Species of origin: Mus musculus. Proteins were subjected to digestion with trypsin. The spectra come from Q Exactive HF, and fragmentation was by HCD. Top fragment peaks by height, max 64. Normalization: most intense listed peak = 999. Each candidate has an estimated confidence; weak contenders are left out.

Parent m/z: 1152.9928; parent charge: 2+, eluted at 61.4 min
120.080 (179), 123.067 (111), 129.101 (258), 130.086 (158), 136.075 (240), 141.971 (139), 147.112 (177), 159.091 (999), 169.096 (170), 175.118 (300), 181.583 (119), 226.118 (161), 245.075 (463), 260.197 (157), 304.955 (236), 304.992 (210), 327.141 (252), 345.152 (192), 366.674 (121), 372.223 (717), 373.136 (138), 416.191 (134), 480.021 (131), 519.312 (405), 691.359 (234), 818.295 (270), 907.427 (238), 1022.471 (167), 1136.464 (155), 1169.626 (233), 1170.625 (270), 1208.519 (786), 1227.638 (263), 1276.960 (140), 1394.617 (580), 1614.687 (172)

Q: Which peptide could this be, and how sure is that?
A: ASWASSTGYWGEDSEGDTGTIK, 0.99

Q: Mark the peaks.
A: y1 = 147.11; y2 = 260.20; y5 = 519.31; y7 = 691.36; y9 = 907.43; y10 = 1022.47; y12 = 1208.52; y13 = 1394.62; y15 = 1614.69; b3 = 345.15; b4 = 416.19; y1-H2O = 129.10; y1-NH3 = 130.09; b3-H2O = 327.14; b11-H2O = 1136.46; internal ED = 245.08; immonium Y = 136.08; immonium W = 159.09